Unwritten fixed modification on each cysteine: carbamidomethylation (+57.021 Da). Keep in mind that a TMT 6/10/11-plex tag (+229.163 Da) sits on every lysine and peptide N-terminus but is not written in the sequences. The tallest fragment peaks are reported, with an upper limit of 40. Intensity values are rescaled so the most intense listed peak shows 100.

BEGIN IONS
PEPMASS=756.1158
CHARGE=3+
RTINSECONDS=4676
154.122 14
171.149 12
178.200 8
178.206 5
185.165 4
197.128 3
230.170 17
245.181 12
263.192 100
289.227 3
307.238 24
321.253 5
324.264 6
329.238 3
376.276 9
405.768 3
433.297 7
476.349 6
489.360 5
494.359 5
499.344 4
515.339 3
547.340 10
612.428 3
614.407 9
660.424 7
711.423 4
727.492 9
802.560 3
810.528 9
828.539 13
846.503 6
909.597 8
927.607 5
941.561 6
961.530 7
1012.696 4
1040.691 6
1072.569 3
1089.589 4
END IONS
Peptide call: VVSVLTVLHQDWLNGK
Conf.: 0.99
Other contenders: none
Chemical formula: C99[13C]8H174N24[15N]2O27
Theoretical neutral mass: 2265.3251 Da
Error: +0.2 ppm
Matched intensity: 37%
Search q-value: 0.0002
Precursor neutral mass: 2265.326 Da
Peak labels:
230.170: tag ion
329.238: b1
376.276: y1
433.297: y2
515.339: b3
547.340: y3
614.407: b4
660.424: y4
727.492: b5
810.528: b6-H2O
828.539: b6
846.503: y5
909.597: b7-H2O
927.607: b7
961.530: y6
1012.696: a8
1040.691: b8
1072.569: y7-NH3
1089.589: y7

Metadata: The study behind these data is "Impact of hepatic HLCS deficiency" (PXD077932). This one is from Mus musculus. Sample details: run type: fraction series; material: liver; genotype: Hlcs floxed; time: 24 h fasted; tmt mix: eGFP-injected control and iCre-injected Hlcs liver knockout; fraction: 24. The proteins were cleaved with trypsin. Acquired on Orbitrap Fusion Lumos with HCD.